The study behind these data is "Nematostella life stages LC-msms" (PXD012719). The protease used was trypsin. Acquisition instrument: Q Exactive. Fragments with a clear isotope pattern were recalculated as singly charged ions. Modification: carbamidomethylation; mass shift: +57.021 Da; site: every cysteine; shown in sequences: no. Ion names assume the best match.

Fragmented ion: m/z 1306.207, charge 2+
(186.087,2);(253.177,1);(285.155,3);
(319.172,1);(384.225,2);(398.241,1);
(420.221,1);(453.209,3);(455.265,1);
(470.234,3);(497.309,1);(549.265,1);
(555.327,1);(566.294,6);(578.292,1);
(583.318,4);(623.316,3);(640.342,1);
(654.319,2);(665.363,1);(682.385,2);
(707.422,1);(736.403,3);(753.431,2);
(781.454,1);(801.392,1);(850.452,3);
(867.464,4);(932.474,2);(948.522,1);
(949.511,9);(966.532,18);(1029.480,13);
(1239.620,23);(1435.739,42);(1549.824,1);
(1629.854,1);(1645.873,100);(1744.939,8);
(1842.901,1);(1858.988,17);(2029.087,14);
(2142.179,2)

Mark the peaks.
  319.172 y3 +GSR
  420.221 y4 +T
  654.319 y6 +SF
  801.392 y7 +F
  1029.480 y9 +PM
  1239.620 y11 +PL
  1435.739 y13 +PV
  1645.873 y15 +PI
  1744.939 y16 +V
  1858.988 y17 +N
  2029.087 y19 +GI
  2142.179 y20 +I
  186.087 b2 +AN
  285.155 b3 +V
  470.234 b5 +GQ
  583.318 b6 +I
  640.342 b7 +G
  753.431 b8 +I
  867.464 b9 +N
  966.532 b10 +V
  453.209 b5-NH3
  566.294 b6-NH3
  623.316 b7-NH3
  736.403 b8-NH3
  948.522 b10-H2O
  949.511 b10-NH3
  555.327 a6
  384.225 int. GINV
  398.241 int. VGQI

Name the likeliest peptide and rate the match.
ANVGQIGINVPIPVPLPMFSFTGSR
ID confidence: very strong, 99%
Lower-ranked matches: none in contention